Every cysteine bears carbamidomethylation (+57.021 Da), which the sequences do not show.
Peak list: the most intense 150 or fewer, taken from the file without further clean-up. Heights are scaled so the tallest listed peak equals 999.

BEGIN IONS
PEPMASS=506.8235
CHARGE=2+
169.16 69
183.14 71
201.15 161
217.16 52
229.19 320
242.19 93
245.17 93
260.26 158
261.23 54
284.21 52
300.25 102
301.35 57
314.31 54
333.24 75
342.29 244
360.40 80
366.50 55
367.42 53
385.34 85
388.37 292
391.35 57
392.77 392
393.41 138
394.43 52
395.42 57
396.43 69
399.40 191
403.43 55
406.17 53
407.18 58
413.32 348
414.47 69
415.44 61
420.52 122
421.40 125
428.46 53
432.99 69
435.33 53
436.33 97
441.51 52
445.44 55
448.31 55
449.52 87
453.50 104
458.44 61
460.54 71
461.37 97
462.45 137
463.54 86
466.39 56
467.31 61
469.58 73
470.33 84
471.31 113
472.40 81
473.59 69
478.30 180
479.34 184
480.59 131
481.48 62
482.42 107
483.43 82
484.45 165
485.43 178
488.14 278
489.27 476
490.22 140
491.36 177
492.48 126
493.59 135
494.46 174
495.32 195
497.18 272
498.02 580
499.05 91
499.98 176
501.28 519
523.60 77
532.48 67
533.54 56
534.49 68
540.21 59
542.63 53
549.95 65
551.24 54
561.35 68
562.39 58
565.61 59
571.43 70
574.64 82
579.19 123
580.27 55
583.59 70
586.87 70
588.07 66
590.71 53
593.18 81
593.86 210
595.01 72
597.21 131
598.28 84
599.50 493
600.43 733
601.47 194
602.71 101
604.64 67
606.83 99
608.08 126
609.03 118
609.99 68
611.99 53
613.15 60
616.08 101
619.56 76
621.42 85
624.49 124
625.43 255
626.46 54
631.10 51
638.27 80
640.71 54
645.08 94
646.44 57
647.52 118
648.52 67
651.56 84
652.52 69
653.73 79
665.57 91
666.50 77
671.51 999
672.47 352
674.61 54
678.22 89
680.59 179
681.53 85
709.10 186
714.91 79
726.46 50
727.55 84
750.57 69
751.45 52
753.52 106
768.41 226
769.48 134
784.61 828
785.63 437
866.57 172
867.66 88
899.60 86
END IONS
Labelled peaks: y2 at 260.26; y3 at 388.37; y4 at 501.28; y5 at 600.43; y6 at 671.51; y7 at 784.61; y7(2+) at 392.77; y8 at 899.60; b2 at 229.19; b3 at 342.29; b4 at 413.32; b6 at 625.43; b7 at 753.52; b8 at 866.57; a2 at 201.15; a3 at 314.31; prec-H2O(2+) at 498.02; b4 iso1 at 414.47; y5 iso1 at 601.47; b6 iso1 at 626.46; y6 iso1 at 672.47; y7 iso1 at 785.63; b8 iso1 at 867.66
Possible peptides:
1. LDIAVLQIK [99%]
Modifications: none
Formula: C47H85N11O13
Theoretical neutral mass: 1011.6328 Da
Intensity explained: 37%
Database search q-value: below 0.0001
Residues the ladder does not order: none

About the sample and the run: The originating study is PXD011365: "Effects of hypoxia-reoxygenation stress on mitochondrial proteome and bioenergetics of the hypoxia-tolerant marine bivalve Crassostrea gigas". Sample origin: Magallana gigas. Proteins were digested with trypsin. Fragment masses are of low resolution, good to about 0.5 m/z.